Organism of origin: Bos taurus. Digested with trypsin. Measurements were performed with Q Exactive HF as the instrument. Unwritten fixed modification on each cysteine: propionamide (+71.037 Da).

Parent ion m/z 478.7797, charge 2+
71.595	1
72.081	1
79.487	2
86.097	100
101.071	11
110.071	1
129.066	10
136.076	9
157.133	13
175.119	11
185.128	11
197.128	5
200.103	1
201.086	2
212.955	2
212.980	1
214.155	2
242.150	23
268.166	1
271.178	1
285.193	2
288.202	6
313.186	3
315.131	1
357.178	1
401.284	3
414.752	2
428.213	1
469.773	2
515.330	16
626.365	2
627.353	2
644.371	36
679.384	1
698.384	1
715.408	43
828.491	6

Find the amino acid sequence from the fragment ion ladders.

Precursor record: m/z 478.7797 | charge 2+ | neutral mass 955.545 Da.

Series: y; read from: C-terminus; start: water plus a proton (19.018):
y1 175.119: +156.101 = R
y2 288.202: +113.083 = L/I
y3 401.284: +113.082 = L/I
y4 515.330: +114.046 = N
y5 644.371: +129.041 = E
y6 715.408: +71.037 = A
y7 828.491: +113.083 = L/I
Whole peptide (MH+) minus the last y ion: 128.06 = a gap, perhaps Q, or A + G

Here is the b series, read from the N-terminus and starting from a proton (1.007):
b? 129.066: +128.059 = a gap, perhaps Q, or A + G
b? 242.150: +113.084 = L/I
b? 313.186: +71.036 = A

Together the steps give [128.059]LAENLLR, with each open stretch written as its mass. L = Leu or Ile.

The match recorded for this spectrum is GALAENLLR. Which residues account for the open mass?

Gap 128.059 -> GA (128.059)
The whole peptide comes to 955.545 Da, against 955.545 measured.

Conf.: secure
Fragment matches: y1 (175.119), y2 (288.202), y3 (401.284), y4 (515.330), y5 (644.371), y6 (715.408), y7 (828.491), y7²⁺ (414.752), b2 (129.066), b3 (242.150), b4 (313.186), y2-NH3 (271.178), y5-H2O (626.365), y6-NH3 (698.384), a2 (101.071), a3 (214.155), a4 (285.193), precursor-H2O²⁺ (469.773), int. AL-CO (157.133), int. AL (185.128), int. AE (201.086), int. AEN (315.131), int. ENL (357.178), int. LAEN (428.213), imm. L/I (86.097)